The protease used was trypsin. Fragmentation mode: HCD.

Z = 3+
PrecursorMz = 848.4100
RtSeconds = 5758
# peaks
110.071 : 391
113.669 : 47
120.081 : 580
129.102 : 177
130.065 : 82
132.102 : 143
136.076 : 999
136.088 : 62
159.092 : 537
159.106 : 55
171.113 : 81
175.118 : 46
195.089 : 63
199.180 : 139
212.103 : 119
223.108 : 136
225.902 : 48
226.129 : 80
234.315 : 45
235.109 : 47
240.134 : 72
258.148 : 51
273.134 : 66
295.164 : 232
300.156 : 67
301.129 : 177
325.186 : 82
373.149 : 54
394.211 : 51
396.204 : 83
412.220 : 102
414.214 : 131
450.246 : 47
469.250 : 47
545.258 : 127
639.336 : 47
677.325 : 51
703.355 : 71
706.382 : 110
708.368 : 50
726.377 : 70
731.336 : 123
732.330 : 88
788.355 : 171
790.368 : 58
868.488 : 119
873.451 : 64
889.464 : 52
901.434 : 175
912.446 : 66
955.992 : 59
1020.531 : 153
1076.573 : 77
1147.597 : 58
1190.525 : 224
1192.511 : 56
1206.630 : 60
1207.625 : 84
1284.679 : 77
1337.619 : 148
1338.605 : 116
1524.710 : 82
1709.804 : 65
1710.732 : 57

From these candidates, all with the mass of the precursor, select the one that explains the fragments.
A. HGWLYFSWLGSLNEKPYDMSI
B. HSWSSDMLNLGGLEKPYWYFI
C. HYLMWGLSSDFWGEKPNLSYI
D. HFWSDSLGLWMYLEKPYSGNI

The answer is C. In terms of matched b and y ions, the counts are 3 for A, 1 for B, 14 for C and 2 for D.

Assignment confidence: 0.99
Ions assigned: immonium Y = 136.076 | immonium F = 120.081 | immonium W = 159.092 | immonium H = 110.071 | y2 = 295.164 | b10 = 1190.525 | b2 = 301.129 | b7 = 901.434 | b6 = 788.355 | y9 = 1020.531 | b11 = 1337.619 | y1 = 132.102 | b3 = 414.214 | b4 = 545.258 | b5 = 731.336 | internal PN = 212.103 | y6 = 706.382 | internal GEKP = 412.220 | y10 isotope = 1207.625 | b3-H2O = 396.204 | internal PNL = 325.186 | internal GL = 171.113 | b4++ = 273.134 | a7 = 873.451 | y10 = 1206.630 | internal WGE = 373.149